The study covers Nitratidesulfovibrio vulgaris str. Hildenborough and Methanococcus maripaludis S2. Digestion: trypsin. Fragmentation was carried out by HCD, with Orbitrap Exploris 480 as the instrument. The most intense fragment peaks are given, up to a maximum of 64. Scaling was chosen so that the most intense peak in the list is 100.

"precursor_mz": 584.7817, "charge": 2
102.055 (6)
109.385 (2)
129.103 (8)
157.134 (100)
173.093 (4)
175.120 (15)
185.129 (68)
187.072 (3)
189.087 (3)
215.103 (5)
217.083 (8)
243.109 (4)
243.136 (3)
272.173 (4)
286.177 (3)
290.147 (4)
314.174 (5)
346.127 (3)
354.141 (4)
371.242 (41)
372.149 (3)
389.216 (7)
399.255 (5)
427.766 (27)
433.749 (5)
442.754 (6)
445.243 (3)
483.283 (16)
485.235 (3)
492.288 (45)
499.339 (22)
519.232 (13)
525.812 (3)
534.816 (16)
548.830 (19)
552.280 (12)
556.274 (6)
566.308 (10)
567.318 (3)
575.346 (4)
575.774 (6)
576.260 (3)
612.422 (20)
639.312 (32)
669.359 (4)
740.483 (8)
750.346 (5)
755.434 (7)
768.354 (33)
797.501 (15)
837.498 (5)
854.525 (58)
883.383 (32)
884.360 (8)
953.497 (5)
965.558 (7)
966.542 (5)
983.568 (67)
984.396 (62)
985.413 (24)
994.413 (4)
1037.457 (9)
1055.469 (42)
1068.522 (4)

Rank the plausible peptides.
1. IATDESYVDR	0.99

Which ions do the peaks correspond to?
- y1, 175.120
- y2, 290.147
- y3, 389.216
- y4, 552.280
- y5, 639.312
- y6, 768.354
- y7, 883.383
- y9, 1055.469
- b2, 185.129
- b3, 286.177
- y6-H2O, 750.346
- y9-H2O, 1037.457
- y9-H2O²⁺, 519.232
- a2, 157.134
- p-H2O²⁺, 575.774
- int. TDE, 346.127
- immonium E, 102.055
Likely interfering peptide: ALEGGQLKPRV/2 at m/z 584.35, with b3 314.174, y3 371.242, y4 499.339, b6 556.274, y5 612.422, b7 669.359, y6 740.483, y7 797.501, y8 854.525, y9 983.568